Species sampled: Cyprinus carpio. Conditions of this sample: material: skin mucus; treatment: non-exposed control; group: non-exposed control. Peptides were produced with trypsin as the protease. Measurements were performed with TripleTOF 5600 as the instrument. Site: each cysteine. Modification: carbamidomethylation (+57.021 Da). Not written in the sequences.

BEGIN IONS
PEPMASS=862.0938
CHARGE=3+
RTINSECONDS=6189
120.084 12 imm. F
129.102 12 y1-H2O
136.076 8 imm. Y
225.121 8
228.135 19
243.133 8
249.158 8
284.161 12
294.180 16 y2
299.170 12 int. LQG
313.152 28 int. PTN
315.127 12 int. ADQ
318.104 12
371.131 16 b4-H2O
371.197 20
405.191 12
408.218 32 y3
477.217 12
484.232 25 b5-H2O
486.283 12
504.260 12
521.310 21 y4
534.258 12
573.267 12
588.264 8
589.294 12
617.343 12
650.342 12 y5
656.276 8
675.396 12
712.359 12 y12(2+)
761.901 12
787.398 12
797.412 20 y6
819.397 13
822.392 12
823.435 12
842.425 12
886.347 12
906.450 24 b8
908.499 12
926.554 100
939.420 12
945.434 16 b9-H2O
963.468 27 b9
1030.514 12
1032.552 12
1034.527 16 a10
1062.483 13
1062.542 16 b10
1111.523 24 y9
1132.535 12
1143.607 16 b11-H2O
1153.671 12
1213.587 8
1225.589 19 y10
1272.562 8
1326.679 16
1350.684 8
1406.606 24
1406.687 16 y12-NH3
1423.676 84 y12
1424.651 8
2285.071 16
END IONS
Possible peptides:
- EGMALYLQGVVPTNADQFEINFK, probability 99%
Modified residues: none | Intensity explained: 47% | Bonds covered: 11 of 22 | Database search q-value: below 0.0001 | Source protein: Uncharacterized protein lgals4 isoform X3 (lgals4, A0A9R0BDJ3) | Taxon: Cyprinus carpio | Observed mass: 2583.260 Da | Order not fixed by the main ion series: E1-Q8, P12-T13, A15-Q17, F22-K23